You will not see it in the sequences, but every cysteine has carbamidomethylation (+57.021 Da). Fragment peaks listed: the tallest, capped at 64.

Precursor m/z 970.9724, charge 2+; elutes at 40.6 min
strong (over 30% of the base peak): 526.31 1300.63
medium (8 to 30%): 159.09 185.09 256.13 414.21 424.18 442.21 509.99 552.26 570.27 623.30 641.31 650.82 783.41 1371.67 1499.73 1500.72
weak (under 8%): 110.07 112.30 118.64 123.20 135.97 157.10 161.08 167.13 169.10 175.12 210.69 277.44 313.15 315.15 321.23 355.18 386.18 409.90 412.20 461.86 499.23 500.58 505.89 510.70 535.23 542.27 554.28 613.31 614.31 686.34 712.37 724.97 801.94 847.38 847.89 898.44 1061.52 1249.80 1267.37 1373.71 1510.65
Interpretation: SPAWGAAPAAYDAADTHLR (confidence 99%)
PTMs: none; Explained intensity: 78%; Bonds covered: 12 of 18; Protein match: Guanidinoacetate N-methyltransferase (GAMT, Q14353); Residues: 17-35; Organism: Homo sapiens; Measured neutral mass: 1939.930 Da
Peak identities:
* 110.07 = H immonium
* 157.10 = a(2)
* 159.09 = W immonium
* 169.10 = internal-PA
* 175.12 = y(1)
* 185.09 = b(2)
* 256.13 = b(3)
* 315.15 = internal-AWG
* 355.18 = internal-PAW
* 386.18 = internal-AWGA
* 414.21 = a(4)
* 442.21 = b(4)
* 499.23 = b(5)
* 526.31 = y(4)
* 542.27 = a(6)
* 552.26 = b(6)-H2O
* 554.28 = internal-PAWGAA
* 570.27 = b(6)
* 613.31 = a(7)
* 623.30 = b(7)-H2O
* 641.31 = b(7)
* 650.82 = y(12)^2
* 686.34 = y(13)^2
* 712.37 = y(6)
* 783.41 = y(7)
* 898.44 = y(8)
* 1061.52 = y(9)
* 1300.63 = y(12)
* 1371.67 = y(13)
* 1499.73 = y(15)
* 1500.72 = y(15) isotope

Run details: The sample was prepared from Homo sapiens. Method used for fragmentation: HCD.